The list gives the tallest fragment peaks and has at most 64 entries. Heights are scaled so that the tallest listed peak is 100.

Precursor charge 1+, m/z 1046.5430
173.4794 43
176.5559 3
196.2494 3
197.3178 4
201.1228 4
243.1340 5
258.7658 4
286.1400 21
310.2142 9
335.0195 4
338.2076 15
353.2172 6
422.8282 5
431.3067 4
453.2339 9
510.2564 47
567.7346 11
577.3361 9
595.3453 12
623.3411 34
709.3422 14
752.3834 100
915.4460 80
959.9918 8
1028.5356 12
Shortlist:
1) [Gln->pyro-Glu]-QLIDGLEYL [secure]
PTMs: cyclisation to pyroglutamate on the N-terminus
Elemental formula: C49H75N9O16
Calculated monoisotopic mass: 1045.5332 Da
Precursor mass error: +2.4 ppm
Matched intensity: 77%
Bond coverage: 6 of 8
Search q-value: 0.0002
Protein match: Serine/threonine-protein kinase STK11 (STK11, Q15831)
Precursor neutral mass: 1045.536 Da
Peak annotations:
  243.1340 int. LE
  286.1400 int. IDG
  310.2142 a3
  338.2076 b3
  453.2339 b4
  510.2564 b5
  595.3453 a6
  623.3411 b6
  709.3422 y6
  752.3834 b7
  915.4460 b8
  1028.5356 precursor-H2O

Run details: The origin of the sample is Homo sapiens. Sample conditions: run type: fraction series; strain: SK-N-MC expressing HLA-A*02:01; material: cells; health: Ewing sarcoma; treatment: untreated; extract: HLA class I peptides (bb7.2 immunoprecipitation); fraction: 4. Peptides analyzed as is, no protease digest. The mass spectrometer was Orbitrap Fusion.